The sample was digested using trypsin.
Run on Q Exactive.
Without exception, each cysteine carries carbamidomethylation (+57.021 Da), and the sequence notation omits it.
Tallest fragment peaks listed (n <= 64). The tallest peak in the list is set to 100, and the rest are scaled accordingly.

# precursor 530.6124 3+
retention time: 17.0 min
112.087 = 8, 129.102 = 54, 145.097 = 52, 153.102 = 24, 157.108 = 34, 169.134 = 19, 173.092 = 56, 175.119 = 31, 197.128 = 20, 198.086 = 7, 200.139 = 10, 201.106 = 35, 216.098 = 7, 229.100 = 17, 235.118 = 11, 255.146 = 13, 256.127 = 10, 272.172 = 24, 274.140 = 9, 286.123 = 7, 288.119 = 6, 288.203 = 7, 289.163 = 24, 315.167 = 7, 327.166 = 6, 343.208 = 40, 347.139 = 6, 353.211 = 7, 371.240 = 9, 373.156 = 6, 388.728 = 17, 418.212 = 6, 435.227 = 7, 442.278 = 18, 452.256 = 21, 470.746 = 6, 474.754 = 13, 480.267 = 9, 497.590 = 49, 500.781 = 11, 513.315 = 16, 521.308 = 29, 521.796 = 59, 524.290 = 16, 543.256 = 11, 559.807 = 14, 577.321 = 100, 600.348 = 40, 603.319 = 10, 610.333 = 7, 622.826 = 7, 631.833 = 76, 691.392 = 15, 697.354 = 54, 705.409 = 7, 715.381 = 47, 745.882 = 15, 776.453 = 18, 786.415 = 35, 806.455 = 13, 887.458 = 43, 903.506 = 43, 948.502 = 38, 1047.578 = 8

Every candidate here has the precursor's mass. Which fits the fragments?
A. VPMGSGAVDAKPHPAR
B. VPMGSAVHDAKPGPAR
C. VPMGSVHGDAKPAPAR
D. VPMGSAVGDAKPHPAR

D.

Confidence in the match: 0.99
Fragment ions: Imm-R-NH3 at 112.087 | y1-H2O at 157.108 | a2 at 169.134 | y1 at 175.119 | b2 at 197.128 | int. GSA-H2O at 198.086 | int. GSA at 216.098 | int. PMG at 286.123 | y5++ at 289.163 | int. DAK at 315.167 | y3 at 343.208 | int. MGSA at 347.139 | y6++ at 353.211 | int. PMGS at 373.156 | y7++ at 388.728 | y9++ at 474.754 | y4 at 480.267 | y15+++ at 497.590 | y10++ at 524.290 | b6 at 543.256 | y11++ at 559.807 | y5 at 577.321 | y12++ at 603.319 | y13-H2O++ at 622.826 | y13++ at 631.833 | y14++ at 697.354 | y6 at 705.409 | y15++ at 745.882 | y7 at 776.453 | y9 at 948.502 | y10 at 1047.578